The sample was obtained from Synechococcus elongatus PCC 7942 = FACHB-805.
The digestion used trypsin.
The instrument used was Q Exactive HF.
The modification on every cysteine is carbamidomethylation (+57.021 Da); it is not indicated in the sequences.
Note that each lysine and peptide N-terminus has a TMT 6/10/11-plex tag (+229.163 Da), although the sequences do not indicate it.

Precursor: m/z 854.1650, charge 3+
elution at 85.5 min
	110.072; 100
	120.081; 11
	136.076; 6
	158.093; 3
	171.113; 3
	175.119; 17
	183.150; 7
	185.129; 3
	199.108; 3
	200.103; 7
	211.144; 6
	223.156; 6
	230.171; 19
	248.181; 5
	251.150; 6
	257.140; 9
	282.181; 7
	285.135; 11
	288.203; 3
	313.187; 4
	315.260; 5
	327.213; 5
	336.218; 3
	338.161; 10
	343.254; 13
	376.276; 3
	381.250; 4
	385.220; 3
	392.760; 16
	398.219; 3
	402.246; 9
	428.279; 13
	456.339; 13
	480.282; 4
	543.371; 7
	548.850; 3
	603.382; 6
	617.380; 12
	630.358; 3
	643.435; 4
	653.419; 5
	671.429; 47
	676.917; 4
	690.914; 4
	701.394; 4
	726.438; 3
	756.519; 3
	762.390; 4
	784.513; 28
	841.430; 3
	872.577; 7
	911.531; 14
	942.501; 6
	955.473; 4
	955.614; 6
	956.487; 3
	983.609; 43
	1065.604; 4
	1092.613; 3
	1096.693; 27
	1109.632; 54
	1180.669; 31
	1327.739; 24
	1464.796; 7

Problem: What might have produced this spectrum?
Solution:
* LISQIAQLHFAPTPLAVENLR	99%

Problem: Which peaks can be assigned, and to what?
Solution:
ion	m/z
immonium H	110.072
immonium F	120.081
y1-NH3	158.093
int AV	171.113
y1	175.119
int PL-CO	183.150
int IA	185.129
int PT	199.108
int AQ	200.103
int PL	211.144
int LH-CO	223.156
tag ion	230.171
int LH	251.150
y4-H2O^2	257.140
int PLA	282.181
int HF	285.135
y2	288.203
int QIA	313.187
a1	315.260
b1	343.254
int PLAV	381.250
y3-NH3	385.220
int LHF	398.219
y3	402.246
b2	456.339
int PTPLA	480.282
b3	543.371
b9^2	617.380
y5	630.358
a4	643.435
b4-H2O	653.419
b4	671.429
b10^2	690.914
y6	701.394
b11^2	726.438
a5	756.519
b5	784.513
y8	911.531
a7	955.614
b7	983.609
y10-NH3	1092.613
b8	1096.693
y10	1109.632
y11	1180.669
y12	1327.739
y13	1464.796

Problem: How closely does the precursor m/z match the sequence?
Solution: Calculated m/z 854.1653 implies an error of -0.3 ppm.

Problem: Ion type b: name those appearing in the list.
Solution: b1, b2, b3, b4, b5, b7, b8, b9, b10 and b11.